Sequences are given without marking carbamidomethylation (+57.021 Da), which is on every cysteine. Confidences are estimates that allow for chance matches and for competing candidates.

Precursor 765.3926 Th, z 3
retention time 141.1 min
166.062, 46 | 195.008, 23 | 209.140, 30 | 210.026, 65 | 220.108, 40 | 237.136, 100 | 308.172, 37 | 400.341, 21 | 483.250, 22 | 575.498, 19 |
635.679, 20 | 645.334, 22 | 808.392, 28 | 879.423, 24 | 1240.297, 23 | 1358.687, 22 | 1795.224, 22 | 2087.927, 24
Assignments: 645.33 (y6+), 808.39 (y7+), 879.42 (y8+), 1358.69 (y12+), 237.14 (b2+), 308.17 (b3+), 209.14 (a2+)
What it could be:
* VHALLASDEGFKFAYSGPQTR 90%
Chemical formula: C104H156N28O31
Monoisotopic mass: 2293.1491 Da
Error: +3.0 ppm
Backbone bonds with an ion: 6 of 20
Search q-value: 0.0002
Protein: Uncharacterized protein (LtaPh_1507700, A0A640KDV4)
Location: 517-537
Species: Leishmania tarentolae
Measured neutral mass: 2293.156 Da

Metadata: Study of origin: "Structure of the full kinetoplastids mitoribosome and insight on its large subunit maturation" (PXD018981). Organisms in this study: Leishmania tarentolae and Trypanosoma cruzi cruzi. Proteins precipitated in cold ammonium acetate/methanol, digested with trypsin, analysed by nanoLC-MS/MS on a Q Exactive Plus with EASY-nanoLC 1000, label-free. Peptides were produced with trypsin as the protease.